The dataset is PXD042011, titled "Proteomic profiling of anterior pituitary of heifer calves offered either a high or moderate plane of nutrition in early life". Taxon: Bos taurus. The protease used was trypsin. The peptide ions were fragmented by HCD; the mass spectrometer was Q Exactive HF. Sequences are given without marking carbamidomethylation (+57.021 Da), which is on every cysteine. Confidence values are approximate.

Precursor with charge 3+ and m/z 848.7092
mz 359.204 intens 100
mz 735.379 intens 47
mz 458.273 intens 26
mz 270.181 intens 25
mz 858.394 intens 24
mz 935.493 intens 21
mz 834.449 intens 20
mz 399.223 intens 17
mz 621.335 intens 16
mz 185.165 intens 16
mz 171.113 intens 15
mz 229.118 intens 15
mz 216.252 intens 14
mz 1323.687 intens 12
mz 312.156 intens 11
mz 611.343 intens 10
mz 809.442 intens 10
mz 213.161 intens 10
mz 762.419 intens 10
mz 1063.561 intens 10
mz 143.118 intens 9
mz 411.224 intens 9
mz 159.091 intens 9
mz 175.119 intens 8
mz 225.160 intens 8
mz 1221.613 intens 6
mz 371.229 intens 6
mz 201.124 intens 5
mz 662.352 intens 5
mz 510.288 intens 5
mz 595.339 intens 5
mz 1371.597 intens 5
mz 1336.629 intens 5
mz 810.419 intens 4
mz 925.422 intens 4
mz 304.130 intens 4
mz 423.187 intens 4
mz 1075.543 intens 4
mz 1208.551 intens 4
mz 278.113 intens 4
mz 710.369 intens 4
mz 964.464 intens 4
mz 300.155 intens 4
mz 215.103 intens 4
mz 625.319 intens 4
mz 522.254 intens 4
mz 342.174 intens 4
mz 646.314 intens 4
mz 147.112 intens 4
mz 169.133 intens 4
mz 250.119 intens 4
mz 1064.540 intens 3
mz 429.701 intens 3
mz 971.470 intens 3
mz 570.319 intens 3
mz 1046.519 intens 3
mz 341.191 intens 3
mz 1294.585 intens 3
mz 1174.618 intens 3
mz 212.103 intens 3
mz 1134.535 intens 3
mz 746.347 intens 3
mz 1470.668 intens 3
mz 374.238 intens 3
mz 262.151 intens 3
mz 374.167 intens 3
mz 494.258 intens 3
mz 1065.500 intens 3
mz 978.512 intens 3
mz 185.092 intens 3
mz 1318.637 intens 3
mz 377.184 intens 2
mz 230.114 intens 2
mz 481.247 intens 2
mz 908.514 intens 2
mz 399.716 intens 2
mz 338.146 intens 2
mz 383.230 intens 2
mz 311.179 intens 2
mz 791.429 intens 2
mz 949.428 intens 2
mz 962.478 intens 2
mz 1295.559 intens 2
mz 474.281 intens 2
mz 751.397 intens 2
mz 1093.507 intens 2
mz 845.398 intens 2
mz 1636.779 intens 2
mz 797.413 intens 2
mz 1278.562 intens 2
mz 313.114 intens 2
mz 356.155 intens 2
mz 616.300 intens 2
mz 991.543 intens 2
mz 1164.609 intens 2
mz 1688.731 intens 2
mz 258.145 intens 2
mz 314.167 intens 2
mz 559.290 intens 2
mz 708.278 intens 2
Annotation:
m/z 175.119: y1
m/z 429.701: y7(2+)
m/z 646.314: y5
m/z 708.278: b6
m/z 858.394: y7
m/z 949.428: b8
m/z 971.470: y8
m/z 1134.535: y9
Ranking:
#1 NGNYCVLQMDQSYIPDENEVR | probable
Formula: C106H162N30O39S2; Theoretical neutral mass: 2543.1057 Da; Precursor mass error: +0.0 ppm; Share of listed intensity explained: 7%; Bonds covered: 7 of 20; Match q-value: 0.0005; Species: Bos taurus; Precursor neutral mass: 2543.106 Da; Order taken from the database: N1-V6, L7-Q8, M9-S12, P15-D16, E17-V20